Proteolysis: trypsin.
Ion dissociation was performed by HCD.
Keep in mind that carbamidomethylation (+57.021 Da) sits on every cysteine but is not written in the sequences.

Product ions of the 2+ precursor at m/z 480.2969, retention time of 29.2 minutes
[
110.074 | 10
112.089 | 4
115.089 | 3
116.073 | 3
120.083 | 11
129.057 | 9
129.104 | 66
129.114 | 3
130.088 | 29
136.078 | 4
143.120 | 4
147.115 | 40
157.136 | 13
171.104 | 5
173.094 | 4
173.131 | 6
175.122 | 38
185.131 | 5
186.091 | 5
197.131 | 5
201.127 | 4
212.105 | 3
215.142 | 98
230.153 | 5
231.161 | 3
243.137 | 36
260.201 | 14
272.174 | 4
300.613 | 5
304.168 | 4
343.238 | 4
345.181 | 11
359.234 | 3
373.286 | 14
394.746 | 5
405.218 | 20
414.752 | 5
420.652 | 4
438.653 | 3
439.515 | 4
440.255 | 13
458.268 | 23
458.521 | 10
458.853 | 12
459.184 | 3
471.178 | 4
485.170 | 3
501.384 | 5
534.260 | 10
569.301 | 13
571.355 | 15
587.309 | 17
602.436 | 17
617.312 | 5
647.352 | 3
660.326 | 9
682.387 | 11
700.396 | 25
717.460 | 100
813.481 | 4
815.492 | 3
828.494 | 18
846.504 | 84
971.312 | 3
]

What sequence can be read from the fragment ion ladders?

Precursor neutral mass is 958.579 Da (m/z 480.2969, charge state 2+).

y series, read from the C-terminus, beginning at water plus a proton (19.018):
y1 147.115: +128.097 = K
y2 260.201: +113.086 = L/I
y3 373.286: +113.085 = L/I
y4 501.384: +128.098 = K
y5 602.436: +101.052 = T
y6 717.460: +115.024 = D
y7 846.504: +129.044 = E
Last y ion to whole peptide (MH+): 113.08 = L/I

Take a proton (1.007) as the start and read the b series from the N-terminus:
b2 243.137: +242.130 = a gap (could be E + L/I, or K + N, in either order)
b? 587.309: +344.172 = an unread stretch
b? 700.396: +113.087 = L/I
b? 813.481: +113.085 = L/I
Taking water and the last b ion from MH+ leaves 128.09 = K

The matching peptide is LEDTKLIK; 958.570 Da is its calculated mass. The steps do not tell L from I, so the letters chosen there are not shown by the ladders.

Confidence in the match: 99%
Marked peaks:
| m/z | ion |
|---|---|
| 129.104 | y(1)-H2O |
| 130.088 | y(1)-NH3 |
| 147.115 | y(1) |
| 215.142 | a(2) |
| 230.153 | int TK |
| 243.137 | b(2) |
| 260.201 | y(2) |
| 343.238 | int TKL |
| 345.181 | int DTK |
| 359.234 | y(6) 2+ |
| 373.286 | y(3) |
| 414.752 | y(7)-H2O 2+ |
| 458.268 | int DTKL |
| 501.384 | y(4) |
| 569.301 | b(5)-H2O |
| 587.309 | b(5) |
| 602.436 | y(5) |
| 682.387 | b(6)-H2O |
| 700.396 | b(6) |
| 717.460 | y(6) |
| 813.481 | b(7) |
| 828.494 | y(7)-H2O |
| 846.504 | y(7) |